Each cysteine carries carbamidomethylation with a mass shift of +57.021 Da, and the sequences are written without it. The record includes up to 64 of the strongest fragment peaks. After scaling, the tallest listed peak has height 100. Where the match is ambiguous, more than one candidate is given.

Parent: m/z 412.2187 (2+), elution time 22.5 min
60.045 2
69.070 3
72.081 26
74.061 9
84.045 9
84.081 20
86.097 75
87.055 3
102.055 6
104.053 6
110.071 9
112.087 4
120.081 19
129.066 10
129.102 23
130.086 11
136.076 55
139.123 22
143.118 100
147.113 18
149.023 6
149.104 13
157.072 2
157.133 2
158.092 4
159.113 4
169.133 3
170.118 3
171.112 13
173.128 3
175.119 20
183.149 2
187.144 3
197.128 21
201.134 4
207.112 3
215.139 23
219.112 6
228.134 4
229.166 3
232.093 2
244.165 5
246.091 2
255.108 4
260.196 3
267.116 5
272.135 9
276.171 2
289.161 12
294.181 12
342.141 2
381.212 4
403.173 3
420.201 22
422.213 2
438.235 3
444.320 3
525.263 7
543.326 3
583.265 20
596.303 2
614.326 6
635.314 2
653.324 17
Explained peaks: 60.045 -> Imm-S, 84.081 -> Imm-K-NH3, 86.097 -> Imm-L/I, 120.081 -> Imm-F, 129.102 -> y(1)-H2O, 130.086 -> y(1)-NH3, 143.118 -> a(2), 147.113 -> y(1), 171.112 -> b(2), 228.134 -> b(3), 232.093 -> int(SGS), 276.171 -> y(2)-H2O, 294.181 -> y(2), 381.212 -> y(3), 438.235 -> y(4), 525.263 -> y(5), 596.303 -> y(6), 635.314 -> y(7)-H2O, 653.324 -> y(7)
Match: GIGASGSFK, probability 99%
Precursor error: -0.9 ppm | Intensity explained: 47% | Backbone bonds with an ion: 7 of 8 | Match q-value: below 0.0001 | Neutral mass: 822.423 Da | Order not shown by the fragments: G1-I2

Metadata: Biological source: Schistosoma mansoni. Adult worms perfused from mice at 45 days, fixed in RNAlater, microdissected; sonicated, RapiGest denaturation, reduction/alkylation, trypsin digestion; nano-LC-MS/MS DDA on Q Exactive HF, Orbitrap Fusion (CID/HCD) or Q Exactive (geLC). Enzyme used for proteolysis: trypsin.